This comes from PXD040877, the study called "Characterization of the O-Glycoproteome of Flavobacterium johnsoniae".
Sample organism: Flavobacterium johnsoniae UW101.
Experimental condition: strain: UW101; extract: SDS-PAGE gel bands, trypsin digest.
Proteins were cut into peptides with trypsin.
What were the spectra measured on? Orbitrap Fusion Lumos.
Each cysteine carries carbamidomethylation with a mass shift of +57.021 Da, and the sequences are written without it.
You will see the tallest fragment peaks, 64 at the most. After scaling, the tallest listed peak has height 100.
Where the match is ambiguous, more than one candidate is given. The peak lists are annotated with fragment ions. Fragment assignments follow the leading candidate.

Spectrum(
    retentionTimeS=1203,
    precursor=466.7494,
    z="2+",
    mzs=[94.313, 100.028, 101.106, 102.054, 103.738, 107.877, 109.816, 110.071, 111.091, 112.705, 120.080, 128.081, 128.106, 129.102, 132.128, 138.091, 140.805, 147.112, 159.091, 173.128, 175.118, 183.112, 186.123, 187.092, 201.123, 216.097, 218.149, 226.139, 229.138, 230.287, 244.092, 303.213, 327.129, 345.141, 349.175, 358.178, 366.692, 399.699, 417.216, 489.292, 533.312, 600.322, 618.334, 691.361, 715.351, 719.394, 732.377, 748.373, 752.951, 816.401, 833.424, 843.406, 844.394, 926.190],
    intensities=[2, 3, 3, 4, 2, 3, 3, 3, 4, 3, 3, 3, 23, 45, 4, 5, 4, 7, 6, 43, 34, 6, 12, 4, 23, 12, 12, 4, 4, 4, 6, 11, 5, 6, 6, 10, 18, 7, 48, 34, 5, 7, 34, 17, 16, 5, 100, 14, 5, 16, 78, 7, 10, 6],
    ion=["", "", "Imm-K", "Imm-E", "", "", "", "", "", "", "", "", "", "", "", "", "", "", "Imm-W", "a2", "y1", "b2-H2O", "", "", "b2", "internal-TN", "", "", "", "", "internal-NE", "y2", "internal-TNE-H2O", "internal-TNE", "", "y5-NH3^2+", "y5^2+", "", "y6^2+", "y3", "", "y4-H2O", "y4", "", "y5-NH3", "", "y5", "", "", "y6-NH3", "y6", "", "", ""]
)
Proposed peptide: VTNEWKR (99%)
Elemental formula: C41H65N13O12
Matched intensity: 69%
Measured neutral mass: 931.484 Da